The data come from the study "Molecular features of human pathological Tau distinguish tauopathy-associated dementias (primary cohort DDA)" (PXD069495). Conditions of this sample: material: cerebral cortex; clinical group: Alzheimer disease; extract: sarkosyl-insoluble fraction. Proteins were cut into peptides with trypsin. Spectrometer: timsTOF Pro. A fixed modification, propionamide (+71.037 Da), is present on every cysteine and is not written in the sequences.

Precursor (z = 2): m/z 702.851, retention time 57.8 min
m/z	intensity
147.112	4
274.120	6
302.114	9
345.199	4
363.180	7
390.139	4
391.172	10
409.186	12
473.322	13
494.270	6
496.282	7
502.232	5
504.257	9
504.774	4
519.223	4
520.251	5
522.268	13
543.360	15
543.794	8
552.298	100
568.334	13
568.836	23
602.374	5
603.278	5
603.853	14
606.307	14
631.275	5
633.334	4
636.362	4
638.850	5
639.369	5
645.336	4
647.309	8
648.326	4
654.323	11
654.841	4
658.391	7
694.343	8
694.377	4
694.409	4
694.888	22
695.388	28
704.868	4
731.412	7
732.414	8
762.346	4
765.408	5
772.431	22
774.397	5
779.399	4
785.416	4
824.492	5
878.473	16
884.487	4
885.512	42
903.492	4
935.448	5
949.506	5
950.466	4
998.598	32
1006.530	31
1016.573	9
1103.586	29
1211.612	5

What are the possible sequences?
DWPGAFEEGLKR - 99%

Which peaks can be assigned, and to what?
a2 274.120
b2 302.114
y4 473.322
int. PGAFE 502.232
y10^2+ 552.298
y5 602.374
int. PGAFEE 631.275
y11^2+ 645.336
p-17^2+ 694.343
y6 731.412
y7 878.473
y8 949.506
y9 1006.530
y10 1103.586

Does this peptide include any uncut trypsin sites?
It contains 1, located after K11.

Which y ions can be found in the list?
y4, y5, y6, y7, y8, y9, y10 and y11.

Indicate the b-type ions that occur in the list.
b2.

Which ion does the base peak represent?
The ion observed at m/z 552.298 is y10^2+. It represents the last 10 residues (PGAFEEGLKR), charge 2+.